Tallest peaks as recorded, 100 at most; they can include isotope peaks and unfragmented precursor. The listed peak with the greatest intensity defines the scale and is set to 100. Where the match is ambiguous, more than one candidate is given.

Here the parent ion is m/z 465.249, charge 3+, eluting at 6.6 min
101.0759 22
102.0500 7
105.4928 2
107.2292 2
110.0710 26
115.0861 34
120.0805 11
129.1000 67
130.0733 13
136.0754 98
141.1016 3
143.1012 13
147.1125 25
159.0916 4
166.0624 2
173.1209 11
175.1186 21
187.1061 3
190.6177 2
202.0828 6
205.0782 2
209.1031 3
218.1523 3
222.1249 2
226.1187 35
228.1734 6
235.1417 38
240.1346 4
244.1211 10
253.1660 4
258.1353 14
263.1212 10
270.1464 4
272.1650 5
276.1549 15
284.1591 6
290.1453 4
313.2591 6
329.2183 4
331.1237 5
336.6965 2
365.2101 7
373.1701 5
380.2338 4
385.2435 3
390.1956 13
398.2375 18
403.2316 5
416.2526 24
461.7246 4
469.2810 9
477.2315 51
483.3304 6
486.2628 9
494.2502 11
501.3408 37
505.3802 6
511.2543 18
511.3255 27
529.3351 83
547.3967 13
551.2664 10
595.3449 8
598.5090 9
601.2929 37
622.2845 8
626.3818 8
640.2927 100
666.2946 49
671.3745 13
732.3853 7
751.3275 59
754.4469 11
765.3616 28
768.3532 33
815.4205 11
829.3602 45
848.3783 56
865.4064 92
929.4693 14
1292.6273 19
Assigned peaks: 136.0754 -> imm Y | 147.1125 -> y1 | 202.0828 -> int. SN | 226.1187 -> int. PQ | 228.1734 -> b2 | 276.1549 -> y2 | 329.2183 -> b3 | 331.1237 -> int. SNE | 373.1701 -> y3-NH3 | 390.1956 -> y3 | 398.2375 -> b4-H2O | 416.2526 -> b4 | 477.2315 -> y4 | 501.3408 -> a5 | 511.3255 -> b5-H2O | 529.3351 -> b5 | 622.2845 -> y5-H2O | 626.3818 -> b6 | 640.2927 -> y5 | 751.3275 -> y6-NH3 | 754.4469 -> b7 | 768.3532 -> y6 | 848.3783 -> y7-NH3 | 865.4064 -> y7
Best match: KVTSLPQYSNEK (99%)
PTMs: none; Formula: C61H100N16O21; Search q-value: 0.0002; Precursor neutral mass: 1392.725 Da; Residues the ladder does not order: K1-V2

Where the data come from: The digest was prepared with trypsin.